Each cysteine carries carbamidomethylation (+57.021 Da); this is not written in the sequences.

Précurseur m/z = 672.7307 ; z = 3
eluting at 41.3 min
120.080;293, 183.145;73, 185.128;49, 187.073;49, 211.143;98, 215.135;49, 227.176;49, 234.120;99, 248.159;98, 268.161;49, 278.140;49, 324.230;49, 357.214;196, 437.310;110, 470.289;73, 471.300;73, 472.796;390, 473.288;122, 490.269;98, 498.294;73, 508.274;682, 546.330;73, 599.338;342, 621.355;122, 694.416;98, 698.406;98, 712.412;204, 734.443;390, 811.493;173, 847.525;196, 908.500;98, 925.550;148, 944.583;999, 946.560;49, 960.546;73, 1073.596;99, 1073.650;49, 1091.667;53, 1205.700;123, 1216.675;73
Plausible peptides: {"ITAALELVNFPIIIPYTK": "high"}
Modified residues: none; Calculated mass: 2015.1707 Da; Mass error: -0.2 ppm; Intensity explained: 85%; Precursor neutral mass: 2015.170 Da; Order not fixed by the main ion series: I1-T2, P15-Y16, T17-K18
Fragment ions:
248.159 → y_2
508.274 → y_4
621.355 → y_5
734.443 → y_6
847.525 → y_7
944.583 → y_8
472.796 → y_8 2+
1091.667 → y_9
546.330 → y_9 2+
1205.700 → y_10
215.135 → b_2
357.214 → b_4
470.289 → b_5
599.338 → b_6
712.412 → b_7
811.493 → b_8
925.550 → b_9
490.269 → y_4-H2O
1073.650 → y_9-H2O
268.161 → b_3-H2O
694.416 → b_7-H2O
908.500 → b_9-NH3
185.128 → int(AL)
211.143 → int(PI)
227.176 → int(II)
324.230 → int(PII)
437.310 → int(PIII)
120.080 → immonium F

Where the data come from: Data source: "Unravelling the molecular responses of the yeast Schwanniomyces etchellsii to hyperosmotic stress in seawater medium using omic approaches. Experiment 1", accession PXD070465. Sample conditions: organism: Schwanniomyces etchellsii; strain: CECT 11406; material: yeast cells. Digestion enzyme: trypsin. Instrument for these spectra: TripleTOF 6600+.